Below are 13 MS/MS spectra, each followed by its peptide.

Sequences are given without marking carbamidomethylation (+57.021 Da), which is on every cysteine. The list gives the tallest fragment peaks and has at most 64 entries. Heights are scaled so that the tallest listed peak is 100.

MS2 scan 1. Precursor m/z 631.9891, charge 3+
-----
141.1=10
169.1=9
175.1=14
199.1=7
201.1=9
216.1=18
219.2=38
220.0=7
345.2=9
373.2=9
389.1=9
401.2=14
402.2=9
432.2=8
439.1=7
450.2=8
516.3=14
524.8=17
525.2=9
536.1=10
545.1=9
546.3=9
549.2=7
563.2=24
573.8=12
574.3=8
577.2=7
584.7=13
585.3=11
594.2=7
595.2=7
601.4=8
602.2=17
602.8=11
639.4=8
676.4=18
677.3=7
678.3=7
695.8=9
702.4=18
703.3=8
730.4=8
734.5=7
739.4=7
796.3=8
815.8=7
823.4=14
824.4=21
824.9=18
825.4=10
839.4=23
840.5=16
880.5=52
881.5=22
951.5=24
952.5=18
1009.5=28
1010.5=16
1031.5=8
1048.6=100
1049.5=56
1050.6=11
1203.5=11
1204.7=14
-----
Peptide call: FVGNSWGHGIHWDLIR
Match confidence: 0.99
Next best: nothing close
Modifications: none; Chemical formula: C89H124N26O21; Calculated mass: 1892.9434 Da; Precursor mass error: +1.1 ppm; Intensity explained: 29%; Bonds covered: 12 of 15; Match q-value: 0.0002; Order not shown by the fragments: F1-V2, N4-S5
Interpreted peaks: a2 at 219.2 | y8 at 1009.5 | y6 at 839.4 | y14 2+ at 824.4 | y5 at 702.4 | y7 at 952.5 | y10 2+ at 602.2 | y8 iso1 at 1010.5 | y3 or b4-NH3 at 401.2 | y1 at 175.1 | y4 at 516.3 | y9 2+ at 573.8 | y10 at 1203.5 | y11 2+ at 695.8 | y3 2+ at 201.1 | y13 2+ at 796.3 | y5 iso1 at 703.3

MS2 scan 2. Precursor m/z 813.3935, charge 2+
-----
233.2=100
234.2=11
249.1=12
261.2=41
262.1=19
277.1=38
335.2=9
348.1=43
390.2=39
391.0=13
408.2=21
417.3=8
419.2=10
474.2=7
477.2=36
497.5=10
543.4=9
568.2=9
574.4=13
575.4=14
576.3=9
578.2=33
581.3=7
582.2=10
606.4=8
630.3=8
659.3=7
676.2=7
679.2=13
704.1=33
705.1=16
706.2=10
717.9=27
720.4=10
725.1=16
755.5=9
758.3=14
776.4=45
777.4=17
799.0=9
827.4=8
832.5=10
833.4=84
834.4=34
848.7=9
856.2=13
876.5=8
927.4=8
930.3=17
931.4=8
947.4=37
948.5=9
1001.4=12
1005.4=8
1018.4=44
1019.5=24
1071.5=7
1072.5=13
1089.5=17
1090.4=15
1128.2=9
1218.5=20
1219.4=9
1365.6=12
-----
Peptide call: FIFEAANGPTTSGADK
Match confidence: 0.99
Next best: nothing close
Modifications: none; Chemical formula: C72H108N18O25; Calculated mass: 1624.7733 Da; Precursor mass error: -0.5 ppm; Intensity explained: 61%; Bonds covered: 10 of 15; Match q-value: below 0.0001; Order not shown by the fragments: F1-I2, P9-T10, S12-A14, D15-K16
Interpreted peaks: a2 at 233.2 | y9 at 833.4 | y8 at 776.4 | y11 at 1018.4 | b2 at 261.2 | y4 or b3-H2O at 390.2 | y10 at 947.4 | y5 at 477.2 | y9 iso1 at 834.4 | y6 at 578.2 | y11 iso1 at 1019.5 | b3 at 408.2 | y13 at 1218.5 | y2 at 262.1 | y12 at 1089.5 | b9-NH3 or y10-NH3 at 930.3 | y8 iso1 at 777.4 | y12 iso1 at 1090.4 | y12-NH3 at 1072.5 | y7 or b6 at 679.2 | y14 at 1365.6 | y11-NH3 at 1001.4 | y13 iso1 at 1219.4 | y10 iso1 at 948.5 | y9 2+ at 417.3 | y12-H2O at 1071.5 | y10 2+ at 474.2

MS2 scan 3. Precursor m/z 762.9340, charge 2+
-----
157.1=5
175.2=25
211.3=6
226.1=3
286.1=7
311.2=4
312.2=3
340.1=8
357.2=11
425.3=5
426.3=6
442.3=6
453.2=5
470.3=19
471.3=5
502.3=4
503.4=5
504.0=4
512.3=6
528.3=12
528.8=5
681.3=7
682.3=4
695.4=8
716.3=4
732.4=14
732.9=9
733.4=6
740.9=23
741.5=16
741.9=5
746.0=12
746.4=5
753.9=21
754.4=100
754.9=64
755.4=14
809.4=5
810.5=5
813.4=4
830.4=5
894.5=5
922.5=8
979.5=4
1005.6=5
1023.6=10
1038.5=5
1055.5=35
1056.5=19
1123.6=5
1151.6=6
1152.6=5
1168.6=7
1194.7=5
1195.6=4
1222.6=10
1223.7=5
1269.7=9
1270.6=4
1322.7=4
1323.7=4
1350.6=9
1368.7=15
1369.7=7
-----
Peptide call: RVTLPQNLTQAQR
Match confidence: 0.99
Next best: nothing close
Modifications: none; Chemical formula: C64H113N23O20; Calculated mass: 1523.8532 Da; Precursor mass error: +0.1 ppm; Intensity explained: 68%; Bonds covered: 10 of 12; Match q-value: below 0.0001; Order not shown by the fragments: P5-Q6, Q10-A11
Interpreted peaks: prec-H2O 2+ at 754.4 | prec-NH3 2+ at 754.9 | y9 at 1055.5 | y1 at 175.2 | b4 at 470.3 | y9 iso1 at 1056.5 | y12 at 1368.7 | y9 2+ at 528.3 | b3 at 357.2 | b11 at 1222.6 | b9 at 1023.6 | b12 at 1350.6 | y11 at 1269.7 | b8 at 922.5 | b3-NH3 at 340.1 | b6 at 695.4 | y2-NH3 at 286.1 | y12 iso1 at 1369.7 | y10 at 1168.6 | a4 at 442.3 | a8 at 894.5 | b4-NH3 at 453.2 | y9-NH3 at 1038.5 | y1-H2O at 157.1 | a10 at 1123.6 | b11 iso1 at 1223.7 | b4 iso1 at 471.3 | b9-H2O at 1005.6 | a11 at 1194.7 | b7 at 809.4 | y7 at 830.4 | y7-NH3 at 813.4 | y11 iso1 at 1270.6 | y6 at 716.3 | y4 at 502.3

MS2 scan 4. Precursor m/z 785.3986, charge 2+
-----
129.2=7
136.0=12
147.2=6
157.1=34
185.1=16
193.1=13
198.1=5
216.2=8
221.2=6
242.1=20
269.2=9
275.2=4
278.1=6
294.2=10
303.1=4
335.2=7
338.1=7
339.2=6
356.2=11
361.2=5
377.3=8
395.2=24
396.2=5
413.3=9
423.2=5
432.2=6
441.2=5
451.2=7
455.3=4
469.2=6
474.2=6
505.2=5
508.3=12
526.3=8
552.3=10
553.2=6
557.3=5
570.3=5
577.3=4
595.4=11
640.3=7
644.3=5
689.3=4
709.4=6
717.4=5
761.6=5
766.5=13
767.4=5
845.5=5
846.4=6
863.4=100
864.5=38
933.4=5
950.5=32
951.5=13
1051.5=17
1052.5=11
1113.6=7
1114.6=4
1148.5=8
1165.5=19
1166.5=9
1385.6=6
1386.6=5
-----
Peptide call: AIGYNTSPGNSITFK
Match confidence: 0.99
Next best: nothing close
Modifications: none; Chemical formula: C70H108N18O23; Calculated mass: 1568.7835 Da; Precursor mass error: -0.5 ppm; Intensity explained: 70%; Bonds covered: 13 of 14; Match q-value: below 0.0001; Order not shown by the fragments: A1-I2
Interpreted peaks: y8 at 863.4 | y8 iso1 at 864.5 | a2 at 157.1 | y9 at 950.5 | y3 at 395.2 | b3 at 242.1 | y11 at 1165.5 | y10 at 1051.5 | b2 at 185.1 | y7 at 766.5 | y9 iso1 at 951.5 | y4 at 508.3 | Y immonium at 136.0 | y5 at 595.4 | y10 iso1 at 1052.5 | y2 at 294.2 | y11 iso1 at 1166.5 | y10 2+ at 526.3 | y11-NH3 at 1148.5 | y8 2+ at 432.2 | y1 at 147.2 | y8-NH3 at 846.4 | y13 at 1385.6 | y6 at 709.4 | y3 iso1 at 396.2 | y8-H2O at 845.5 | y8-H2O 2+ at 423.2 | y7 iso1 at 767.4 | y13 iso1 at 1386.6 | y9-NH3 at 933.4 | y5-H2O at 577.3 | b7-H2O at 689.3

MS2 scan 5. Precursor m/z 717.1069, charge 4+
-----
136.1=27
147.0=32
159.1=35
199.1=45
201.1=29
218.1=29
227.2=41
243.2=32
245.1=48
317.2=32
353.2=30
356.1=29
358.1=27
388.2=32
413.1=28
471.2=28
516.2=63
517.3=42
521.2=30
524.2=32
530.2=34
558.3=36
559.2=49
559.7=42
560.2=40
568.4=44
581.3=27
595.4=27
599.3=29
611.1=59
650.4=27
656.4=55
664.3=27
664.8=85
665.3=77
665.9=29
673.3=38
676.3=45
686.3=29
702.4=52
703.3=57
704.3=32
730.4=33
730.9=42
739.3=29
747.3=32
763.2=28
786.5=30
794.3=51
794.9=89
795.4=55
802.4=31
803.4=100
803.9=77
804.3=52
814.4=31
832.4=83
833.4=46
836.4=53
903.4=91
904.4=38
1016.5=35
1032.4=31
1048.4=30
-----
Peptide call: QLQVSHAFHSPLMEPM[Oxidation]LAEWEAVAK
Match confidence: 0.90
Next best: QLQVSHAFHSPLM[Oxidation]EPMLAEWEAVAK, probability 0.05
Too few site-determining ions to place the modification firmly.
Modifications: oxidation on M16; Chemical formula: C129H197N33O37S2; Calculated mass: 2864.3990 Da; Precursor mass error: -0.2 ppm; Intensity explained: 33%; Bonds covered: 12 of 24; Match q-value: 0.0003; Order not shown by the fragments: Q1-H9, S10-L12, P15-M16, W20-E21
Interpreted peaks for the first candidate: b14 2+ at 803.4 | y8 at 903.4 | y7 at 832.4 | y6 at 703.3 | y7 iso1 at 833.4 | b10 2+ or b15 3+ at 568.4 | b12 2+ at 673.3 | y8 iso1 at 904.4 | y9 at 1016.5 | W immonium at 159.1 | y6 iso1 at 704.3 | y4 at 388.2 | y3 at 317.2 | y1 at 147.0 | b3-NH3 at 353.2 | b9 at 1048.4 | y2 at 218.1 | b13 2+ at 739.3 | y2-NH3 at 201.1 | y6-NH3 or y12-H2O 2+ at 686.3 | b12-H2O 2+ at 664.3

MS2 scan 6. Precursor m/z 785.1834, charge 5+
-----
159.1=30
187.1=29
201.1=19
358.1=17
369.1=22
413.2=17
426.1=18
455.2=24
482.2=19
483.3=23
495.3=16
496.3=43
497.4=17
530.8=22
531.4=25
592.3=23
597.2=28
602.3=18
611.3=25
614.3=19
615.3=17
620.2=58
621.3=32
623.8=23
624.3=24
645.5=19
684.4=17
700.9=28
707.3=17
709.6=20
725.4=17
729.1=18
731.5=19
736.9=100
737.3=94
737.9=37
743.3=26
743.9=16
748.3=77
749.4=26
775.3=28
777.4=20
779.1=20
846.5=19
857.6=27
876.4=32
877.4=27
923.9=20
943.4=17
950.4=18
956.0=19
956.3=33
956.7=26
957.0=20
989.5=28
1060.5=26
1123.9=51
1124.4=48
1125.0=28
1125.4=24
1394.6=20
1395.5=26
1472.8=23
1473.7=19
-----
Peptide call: EAWLDQVTIPATNVHPMETGSGDPEADALKHDAHLR
Match confidence: 0.90
Next best: nothing close
Modifications: none; Chemical formula: C169H261N49O57S; Calculated mass: 3920.8752 Da; Precursor mass error: +1.4 ppm; Intensity explained: 43%; Bonds covered: 14 of 35; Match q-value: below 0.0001; Order not shown by the fragments: E1-A2, W3-Q6, V7-T8, A11-H15, P16-D23, P24-E25, A26-D27, A33-R36
Interpreted peaks: y13 2+ at 736.9 | y6 at 748.3 | y21 2+ at 1123.9 | y4 at 496.3 | y27 3+ at 956.3 | y7 at 876.4 | W immonium at 159.1 | b5-H2O at 597.2 | y8 at 989.5 | b6 at 743.3 | y9 at 1060.5 | y6 iso1 at 749.4 | y5 at 611.3 | y11 2+ at 623.8 | y13 at 1472.8 | b3-H2O at 369.1 | y9 2+ at 530.8 | y26 3+ at 923.9 | b2 at 201.1 | y13 iso1 at 1473.7 | b4-H2O at 482.2 | b8 at 943.4 | b6-H2O at 725.4 | y4 iso1 at 497.4 | y8 2+ at 495.3

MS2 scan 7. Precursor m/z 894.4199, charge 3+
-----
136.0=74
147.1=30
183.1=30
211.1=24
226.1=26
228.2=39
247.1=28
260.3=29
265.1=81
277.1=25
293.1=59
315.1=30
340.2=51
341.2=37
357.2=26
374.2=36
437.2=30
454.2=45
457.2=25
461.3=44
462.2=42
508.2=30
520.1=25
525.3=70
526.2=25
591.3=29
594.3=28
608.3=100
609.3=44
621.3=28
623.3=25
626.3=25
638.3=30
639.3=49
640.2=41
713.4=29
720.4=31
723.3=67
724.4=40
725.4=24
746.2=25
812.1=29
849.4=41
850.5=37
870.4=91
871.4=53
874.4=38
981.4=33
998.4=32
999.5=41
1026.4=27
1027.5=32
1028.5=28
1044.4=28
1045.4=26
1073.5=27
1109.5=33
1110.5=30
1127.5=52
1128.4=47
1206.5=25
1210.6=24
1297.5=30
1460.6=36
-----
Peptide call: EYINPIENAIYSM[Oxidation]EQFDFSNLK
Match confidence: 0.99
Next best: nothing close
Modifications: oxidation on M13; Chemical formula: C121H177N27O40S; Calculated mass: 2680.2367 Da; Precursor mass error: +0.4 ppm; Intensity explained: 44%; Bonds covered: 12 of 21; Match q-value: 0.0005; Order not shown by the fragments: E1-Y2, I3-N4, P5-A9, I10-M13
Interpreted peaks: y5 at 608.3 | y7 at 870.4 | a2 at 265.1 | Y immonium at 136.0 | y6 at 723.3 | b2 at 293.1 | y7 iso1 at 871.4 | y9 at 1127.5 | y9 iso1 at 1128.4 | y5 iso1 at 609.3 | y4 at 461.3 | y6 iso1 at 724.4 | y3 at 374.2 | y8 at 998.4 | b9-NH3 at 1027.5 | y1 at 147.1 | b6-NH3 at 713.4 | y2 at 260.3 | y5-NH3 at 591.3 | b9 at 1044.4 | b9-H2O at 1026.4 | y3-NH3 at 357.2 | b4 at 520.1

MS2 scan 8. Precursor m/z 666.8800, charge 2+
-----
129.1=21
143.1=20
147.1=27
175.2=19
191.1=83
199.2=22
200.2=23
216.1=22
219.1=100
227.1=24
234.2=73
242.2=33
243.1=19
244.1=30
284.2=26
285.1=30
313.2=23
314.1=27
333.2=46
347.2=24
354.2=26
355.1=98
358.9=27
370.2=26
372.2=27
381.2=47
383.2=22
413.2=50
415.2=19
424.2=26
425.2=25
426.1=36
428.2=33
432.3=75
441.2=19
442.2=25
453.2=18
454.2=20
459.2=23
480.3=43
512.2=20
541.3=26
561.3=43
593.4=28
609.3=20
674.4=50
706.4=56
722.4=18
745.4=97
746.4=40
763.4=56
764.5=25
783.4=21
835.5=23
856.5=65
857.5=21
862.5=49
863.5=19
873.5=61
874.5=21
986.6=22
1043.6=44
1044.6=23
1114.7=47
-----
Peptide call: FAAGLQALEVVSK
Match confidence: 0.99
Next best: nothing close
Modifications: none; Chemical formula: C61H101N15O18; Calculated mass: 1331.7449 Da; Precursor mass error: +0.4 ppm; Intensity explained: 43%; Bonds covered: 12 of 12; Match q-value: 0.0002; Order not shown by the fragments: none
Interpreted peaks: b2 at 219.1 | y7 at 745.4 | a2 at 191.1 | y4 at 432.3 | y2 at 234.2 | y8 at 873.5 | y6 at 674.4 | y11 at 1114.7 | y3 at 333.2 | y10 at 1043.6 | y5 at 561.3 | y7 iso1 at 746.4 | y12 2+ at 593.4 | y1 at 147.1 | b5-H2O at 442.2 | b4 at 347.2 | y10 iso1 at 1044.6 | y2-H2O at 216.1 | y9 at 986.6 | y8 iso1 at 874.5 | y1-H2O at 129.1

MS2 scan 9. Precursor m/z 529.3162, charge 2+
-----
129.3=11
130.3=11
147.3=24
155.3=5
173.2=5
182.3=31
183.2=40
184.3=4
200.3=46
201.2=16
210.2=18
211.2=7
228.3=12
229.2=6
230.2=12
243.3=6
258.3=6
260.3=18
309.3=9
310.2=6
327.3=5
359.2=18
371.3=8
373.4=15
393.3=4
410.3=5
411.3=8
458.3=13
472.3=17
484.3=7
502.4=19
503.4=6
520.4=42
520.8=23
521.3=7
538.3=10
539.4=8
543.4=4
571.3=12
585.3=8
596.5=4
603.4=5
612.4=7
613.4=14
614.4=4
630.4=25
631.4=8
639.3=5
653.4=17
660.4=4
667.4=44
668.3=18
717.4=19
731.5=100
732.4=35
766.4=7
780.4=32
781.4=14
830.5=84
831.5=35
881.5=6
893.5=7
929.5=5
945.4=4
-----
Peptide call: QVVTQELLK
Match confidence: 0.99
Next best: nothing close
Modifications: none; Chemical formula: C47H84N12O15; Calculated mass: 1056.6179 Da; Precursor mass error: -0.1 ppm; Intensity explained: 64%; Bonds covered: 8 of 8; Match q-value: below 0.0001; Order not shown by the fragments: none
Interpreted peaks: y6 at 731.5 | y7 at 830.5 | a2 at 200.3 | b6-H2O at 667.4 | prec-H2O 2+ at 520.4 | y7 iso1 at 831.5 | y6 iso1 at 732.4 | b7-H2O at 780.4 | y5 at 630.4 | y1 at 147.3 | y4 at 502.4 | b6-H2O iso1 at 668.3 | y2 at 260.3 | b2-H2O at 210.2 | y3 at 373.4 | y5-NH3 at 613.4 | b7-H2O iso1 at 781.4 | b2 at 228.3 | b5-H2O at 538.3 | b3-H2O at 309.3 | b4-NH3 at 411.3 | y5 iso1 at 631.4 | y4-H2O at 484.3 | y5-H2O at 612.4 | y4 iso1 at 503.4 | b3 at 327.3 | y8 at 929.5 | b4-H2O at 410.3 | y5-NH3 iso1 at 614.4

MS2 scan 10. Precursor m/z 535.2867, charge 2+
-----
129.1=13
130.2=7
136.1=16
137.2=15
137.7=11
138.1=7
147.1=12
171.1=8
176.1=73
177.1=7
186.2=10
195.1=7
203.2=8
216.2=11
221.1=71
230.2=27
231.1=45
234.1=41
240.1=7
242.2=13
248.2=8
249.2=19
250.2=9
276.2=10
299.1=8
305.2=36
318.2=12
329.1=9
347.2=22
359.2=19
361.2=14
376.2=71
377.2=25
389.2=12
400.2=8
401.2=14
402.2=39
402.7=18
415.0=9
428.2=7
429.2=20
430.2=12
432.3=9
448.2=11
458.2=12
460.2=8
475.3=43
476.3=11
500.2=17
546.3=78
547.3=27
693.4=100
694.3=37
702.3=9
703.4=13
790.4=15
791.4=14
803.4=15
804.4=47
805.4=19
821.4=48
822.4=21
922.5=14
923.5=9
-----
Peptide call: FTQFAVAASK
Match confidence: 0.99
Next best: nothing close
Modifications: none; Chemical formula: C50H76N12O14; Calculated mass: 1068.5604 Da; Precursor mass error: -1.4 ppm; Intensity explained: 58%; Bonds covered: 9 of 9; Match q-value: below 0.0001; Order not shown by the fragments: none
Interpreted peaks: y7 at 693.4 | y6 at 546.3 | a2 at 221.1 | y4 at 376.2 | y8 at 821.4 | y8-NH3 at 804.4 | b2-H2O at 231.1 | y5 at 475.3 | y2 at 234.1 | y3 at 305.2 | y6 iso1 at 547.3 | b3 at 377.2 | y7 2+ at 347.2 | y8 iso1 at 822.4 | b3-H2O or y4-NH3 at 359.2 | b2 at 249.2 | y8-NH3 iso1 at 805.4 | y8-H2O at 803.4 | y9 at 922.5 | y1-H2O at 129.1 | y1 at 147.1 | y5-NH3 at 458.2 | y5 iso1 at 476.3

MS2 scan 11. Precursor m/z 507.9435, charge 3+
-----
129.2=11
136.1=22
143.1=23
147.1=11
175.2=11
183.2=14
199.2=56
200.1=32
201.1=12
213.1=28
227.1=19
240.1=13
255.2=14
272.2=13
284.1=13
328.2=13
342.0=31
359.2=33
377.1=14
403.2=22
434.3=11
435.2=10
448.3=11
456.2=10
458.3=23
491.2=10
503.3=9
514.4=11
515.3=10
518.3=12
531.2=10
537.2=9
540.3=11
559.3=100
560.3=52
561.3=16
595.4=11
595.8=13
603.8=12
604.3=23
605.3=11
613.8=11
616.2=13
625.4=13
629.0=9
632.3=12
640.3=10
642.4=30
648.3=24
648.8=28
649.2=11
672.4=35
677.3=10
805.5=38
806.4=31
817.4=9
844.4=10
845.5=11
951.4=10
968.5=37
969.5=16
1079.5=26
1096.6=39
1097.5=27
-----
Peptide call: LIAQQYYQNRPK
Match confidence: 0.99
Next best: nothing close
Modifications: none; Chemical formula: C69H108N20O19; Calculated mass: 1520.8100 Da; Precursor mass error: -0.8 ppm; Intensity explained: 35%; Bonds covered: 7 of 11; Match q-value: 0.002; Order not shown by the fragments: A3-Q4, N9-P11
Interpreted peaks: a2 at 199.2 | y8 at 1096.6 | y6 at 805.5 | y7 at 968.5 | b6 2+ at 359.2 | y5 at 642.4 | y8 iso1 at 1097.5 | y8-NH3 at 1079.5 | y10 2+ at 648.3 | Y immonium at 136.1 | y6 2+ at 403.2 | b2 or y2-NH3 at 227.1 | y7 iso1 at 969.5 | y5-NH3 at 625.4 | y4 at 514.4 | y1 at 147.1 | y7-NH3 at 951.4

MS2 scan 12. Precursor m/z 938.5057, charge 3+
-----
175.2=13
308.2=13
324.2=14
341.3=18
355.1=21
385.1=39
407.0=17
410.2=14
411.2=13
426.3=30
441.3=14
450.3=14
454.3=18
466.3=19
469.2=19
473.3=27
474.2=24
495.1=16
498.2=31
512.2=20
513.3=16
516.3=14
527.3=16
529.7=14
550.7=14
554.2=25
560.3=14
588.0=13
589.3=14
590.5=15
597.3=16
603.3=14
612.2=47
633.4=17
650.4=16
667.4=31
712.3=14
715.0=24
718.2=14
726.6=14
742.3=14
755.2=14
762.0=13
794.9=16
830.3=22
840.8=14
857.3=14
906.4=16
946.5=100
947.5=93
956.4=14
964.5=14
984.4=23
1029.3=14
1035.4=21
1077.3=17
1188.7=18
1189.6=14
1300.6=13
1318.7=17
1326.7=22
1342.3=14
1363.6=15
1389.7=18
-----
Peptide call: LLAQAGIPTGEINFAEIEPFLDSVIR
Match confidence: 0.90
Next best: nothing close
Modifications: none; Chemical formula: C129H205N31O39; Calculated mass: 2812.5011 Da; Precursor mass error: -2.1 ppm; Intensity explained: 21%; Bonds covered: 7 of 25; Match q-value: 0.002; Order not shown by the fragments: L1-Q4, A5-G6, P8-E16, I17-E18, P19-L21, D22-I25
Interpreted peaks: y8 at 946.5 | b7 at 667.4 | b4 at 426.3 | b6 at 554.2 | y10 at 1188.7 | b7-NH3 at 650.4 | y10 iso1 at 1189.6 | y5 at 589.3 | y1 at 175.2 | y11-NH3 at 1300.6

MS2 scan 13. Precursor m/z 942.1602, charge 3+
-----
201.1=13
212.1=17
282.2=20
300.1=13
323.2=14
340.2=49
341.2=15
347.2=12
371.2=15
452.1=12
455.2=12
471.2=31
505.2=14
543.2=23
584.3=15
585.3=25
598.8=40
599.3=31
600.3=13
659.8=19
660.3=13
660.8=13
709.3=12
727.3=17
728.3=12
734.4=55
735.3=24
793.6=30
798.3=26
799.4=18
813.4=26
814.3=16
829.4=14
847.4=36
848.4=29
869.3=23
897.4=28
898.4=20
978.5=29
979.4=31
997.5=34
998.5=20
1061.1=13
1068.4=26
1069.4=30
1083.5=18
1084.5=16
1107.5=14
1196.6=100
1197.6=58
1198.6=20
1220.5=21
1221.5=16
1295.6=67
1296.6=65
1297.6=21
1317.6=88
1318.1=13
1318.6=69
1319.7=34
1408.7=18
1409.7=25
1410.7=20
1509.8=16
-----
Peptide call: LSVVAFDHQAQVIVPNQMINDSASIK
Match confidence: 0.99
Next best: nothing close
Modifications: none; Chemical formula: C124H202N34O39S; Calculated mass: 2823.4589 Da; Precursor mass error: -0.1 ppm; Intensity explained: 51%; Bonds covered: 15 of 25; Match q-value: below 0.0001; Order not shown by the fragments: L1-S2, V4-H8, N16-Q17, N20-D21, S22-A23, S24-K26
Interpreted peaks: b11 at 1196.6 | y12 at 1317.6 | b12 at 1295.6 | b12 iso1 at 1296.6 | b11 iso1 at 1197.6 | y7 at 734.4 | b11 2+ at 598.8 | y8 at 847.4 | b9 at 997.5 | b9-H2O at 979.4 | y9 at 978.5 | b10 at 1068.4 | y7 iso1 at 735.3 | b8 at 869.3 | y11 at 1220.5 | b9 iso1 at 998.5 | b3-H2O at 282.2 | b13 at 1408.7 | y11 iso1 at 1221.5 | a4 at 371.2 | y8-H2O at 829.4 | y5 at 505.2 | b3 at 300.1 | b2 at 201.1 | y3 at 347.2 | y13 2+ at 709.3

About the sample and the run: The sample originates from Trichodesmium erythraeum IMS101. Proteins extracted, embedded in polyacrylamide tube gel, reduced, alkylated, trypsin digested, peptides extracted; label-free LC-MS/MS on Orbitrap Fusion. The sample was digested using trypsin. The data come from Orbitrap Fusion. The fragment scans are low resolution (about ±0.5 m/z).